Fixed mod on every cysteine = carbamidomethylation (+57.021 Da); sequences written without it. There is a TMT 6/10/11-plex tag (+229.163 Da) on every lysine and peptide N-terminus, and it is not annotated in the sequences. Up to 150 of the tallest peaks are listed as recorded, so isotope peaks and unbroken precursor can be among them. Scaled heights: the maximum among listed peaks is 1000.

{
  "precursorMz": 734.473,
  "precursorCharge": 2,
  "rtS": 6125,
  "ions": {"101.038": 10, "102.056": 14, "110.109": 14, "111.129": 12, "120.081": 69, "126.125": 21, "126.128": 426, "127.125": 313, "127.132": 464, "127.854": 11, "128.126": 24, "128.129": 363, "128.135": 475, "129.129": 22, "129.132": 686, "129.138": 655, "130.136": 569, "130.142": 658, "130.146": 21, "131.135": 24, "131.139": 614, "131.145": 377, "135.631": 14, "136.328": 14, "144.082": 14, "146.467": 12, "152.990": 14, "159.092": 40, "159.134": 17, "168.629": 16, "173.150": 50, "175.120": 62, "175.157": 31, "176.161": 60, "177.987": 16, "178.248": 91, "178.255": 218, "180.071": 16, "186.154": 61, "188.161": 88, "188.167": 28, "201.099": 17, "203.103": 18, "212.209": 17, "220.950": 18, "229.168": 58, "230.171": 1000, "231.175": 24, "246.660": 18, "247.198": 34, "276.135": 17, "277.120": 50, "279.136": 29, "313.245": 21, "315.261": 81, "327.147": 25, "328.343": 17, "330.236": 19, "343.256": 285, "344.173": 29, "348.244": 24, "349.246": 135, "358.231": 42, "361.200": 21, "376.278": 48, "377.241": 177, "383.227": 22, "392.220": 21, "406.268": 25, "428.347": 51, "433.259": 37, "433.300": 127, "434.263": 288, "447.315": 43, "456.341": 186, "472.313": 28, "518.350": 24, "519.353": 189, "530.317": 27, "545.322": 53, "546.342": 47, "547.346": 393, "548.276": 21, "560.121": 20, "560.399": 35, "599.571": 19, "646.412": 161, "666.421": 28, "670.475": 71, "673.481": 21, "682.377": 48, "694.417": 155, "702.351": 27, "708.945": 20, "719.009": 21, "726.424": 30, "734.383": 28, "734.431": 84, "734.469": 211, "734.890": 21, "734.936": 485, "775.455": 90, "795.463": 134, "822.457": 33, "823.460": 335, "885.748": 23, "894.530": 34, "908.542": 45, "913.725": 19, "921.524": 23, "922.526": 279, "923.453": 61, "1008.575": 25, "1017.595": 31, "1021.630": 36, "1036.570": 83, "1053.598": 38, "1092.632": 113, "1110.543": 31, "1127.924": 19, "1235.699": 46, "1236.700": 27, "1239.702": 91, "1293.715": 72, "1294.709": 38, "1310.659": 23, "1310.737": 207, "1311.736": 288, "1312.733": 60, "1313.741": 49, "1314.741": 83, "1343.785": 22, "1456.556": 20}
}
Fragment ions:
m/z 102.056: imm E
m/z 126.125: reporter
m/z 126.128: reporter
m/z 127.125: reporter
m/z 127.132: reporter
m/z 128.126: reporter
m/z 128.129: reporter
m/z 128.135: reporter
m/z 129.129: reporter
m/z 129.132: reporter
m/z 129.138: reporter
m/z 130.136: reporter
m/z 130.142: reporter
m/z 130.146: reporter
m/z 131.135: reporter
m/z 131.139: reporter
m/z 131.145: reporter
m/z 230.171: intact tag
m/z 231.175: intact tag 13C
m/z 376.278: y1
m/z 383.227: b1
m/z 447.315: y2
m/z 560.399: y3
m/z 673.481: y4
m/z 682.377: b4
m/z 734.469: parent^2
m/z 795.463: b5
m/z 908.542: b6
m/z 1021.630: b7
Proposed peptides:
1. H[Oxidation]IGELLLAK (40%)
Neutral mass: 1466.931 Da

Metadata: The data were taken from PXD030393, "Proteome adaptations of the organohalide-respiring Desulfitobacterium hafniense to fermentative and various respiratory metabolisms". Source species: Desulfitobacterium hafniense DCB-2. Proteolysis: trypsin. Run on Orbitrap Fusion Lumos, fragmented with HCD.